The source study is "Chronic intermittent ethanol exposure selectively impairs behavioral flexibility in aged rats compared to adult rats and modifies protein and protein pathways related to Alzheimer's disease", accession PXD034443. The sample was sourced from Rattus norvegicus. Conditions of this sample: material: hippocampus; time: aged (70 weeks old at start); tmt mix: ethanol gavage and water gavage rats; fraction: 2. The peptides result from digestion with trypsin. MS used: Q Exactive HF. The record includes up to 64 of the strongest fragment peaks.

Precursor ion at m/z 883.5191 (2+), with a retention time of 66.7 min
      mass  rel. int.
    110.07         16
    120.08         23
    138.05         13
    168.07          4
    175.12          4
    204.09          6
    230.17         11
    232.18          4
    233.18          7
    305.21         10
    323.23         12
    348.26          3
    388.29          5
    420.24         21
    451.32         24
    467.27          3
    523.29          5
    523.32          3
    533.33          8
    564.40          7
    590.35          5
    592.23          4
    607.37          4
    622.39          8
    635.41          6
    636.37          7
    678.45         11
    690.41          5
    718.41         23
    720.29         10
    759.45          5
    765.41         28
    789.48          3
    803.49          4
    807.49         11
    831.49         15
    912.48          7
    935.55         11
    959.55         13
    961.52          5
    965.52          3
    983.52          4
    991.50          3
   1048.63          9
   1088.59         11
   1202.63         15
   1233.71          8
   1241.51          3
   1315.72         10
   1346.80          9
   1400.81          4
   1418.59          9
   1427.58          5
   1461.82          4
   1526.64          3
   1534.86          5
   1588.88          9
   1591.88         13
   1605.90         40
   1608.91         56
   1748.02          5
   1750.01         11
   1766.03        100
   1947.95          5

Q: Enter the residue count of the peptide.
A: It has 10 residues.

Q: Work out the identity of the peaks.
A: 451.32: y1 +K(tmtpro); 564.40: y2 +L; 678.45: y3 +N; 807.49: y4 +E; 935.55: y5 +Q; 1048.63: y6 +L; 1233.71: y8 +GQ; 1346.80: y9 +L; 420.24: b1 +(tmtpro)-D; 533.33: b2 +L; 590.35: b3 +G; 718.41: b4 +Q; 831.49: b5 +L; 959.55: b6 +Q; 1088.59: b7 +E; 1202.63: b8 +N; 1315.72: b9 +L; 789.48: y4-H2O; 690.41: a4; 803.49: a5; 1766.03: precursor; 305.21: whole tag

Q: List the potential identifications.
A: (tmtpro)-DLGQLQENLK(tmtpro)
ID confidence: almost certain, 99%

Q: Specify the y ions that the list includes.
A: y1, y2, y3, y4, y5, y6, y8 and y9.